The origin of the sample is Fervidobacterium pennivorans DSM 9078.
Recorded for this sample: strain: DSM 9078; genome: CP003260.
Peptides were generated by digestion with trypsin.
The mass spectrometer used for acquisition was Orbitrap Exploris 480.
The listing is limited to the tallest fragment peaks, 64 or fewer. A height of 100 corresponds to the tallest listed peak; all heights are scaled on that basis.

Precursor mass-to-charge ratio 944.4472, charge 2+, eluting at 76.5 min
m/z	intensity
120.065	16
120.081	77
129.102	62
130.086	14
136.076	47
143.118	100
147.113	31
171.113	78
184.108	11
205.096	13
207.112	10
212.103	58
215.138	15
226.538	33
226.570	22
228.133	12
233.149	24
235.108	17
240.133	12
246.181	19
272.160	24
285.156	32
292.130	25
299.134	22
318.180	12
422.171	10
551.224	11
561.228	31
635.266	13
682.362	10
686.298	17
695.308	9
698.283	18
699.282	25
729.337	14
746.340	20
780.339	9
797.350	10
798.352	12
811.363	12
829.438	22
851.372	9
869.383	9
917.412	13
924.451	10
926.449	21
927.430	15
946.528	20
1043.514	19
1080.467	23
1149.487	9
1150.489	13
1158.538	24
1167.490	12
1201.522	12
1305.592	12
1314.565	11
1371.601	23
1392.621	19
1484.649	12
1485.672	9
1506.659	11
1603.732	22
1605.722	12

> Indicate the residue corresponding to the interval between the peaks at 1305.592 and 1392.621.
The interval measures 87.029 and matches serine (S), residue mass 87.032.

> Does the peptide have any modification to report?
No, none to report.

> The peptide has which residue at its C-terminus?
Threonine (T)

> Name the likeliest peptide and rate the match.
GLNPNSFDGKGNYSFGLT [near certain]

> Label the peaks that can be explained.
a2 143.118
b2 171.113
Imm-F 120.081
Imm-Y 136.076
b3 285.156
internal PNSFD 561.228
internal SFG 292.130
y3-H2O 272.160
y11 1158.538
y2 233.149
y15 1603.732
internal PNS 299.134
y10 1043.514
y13 1392.621
y1 120.065
y2-H2O 215.138
y12 1305.592
internal FGL 318.180
y14 1506.659

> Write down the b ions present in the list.
b2 and b3.

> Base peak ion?
m/z 143.118 is assigned as a2, that is, the first 2 residues (GL), charge 1+, minus CO.

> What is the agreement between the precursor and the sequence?
0.0 ppm, based on a calculated m/z of 944.4472.

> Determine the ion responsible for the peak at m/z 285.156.
m/z 285.156 is assigned as b3, that is, the first 3 residues (GLN), charge 1+.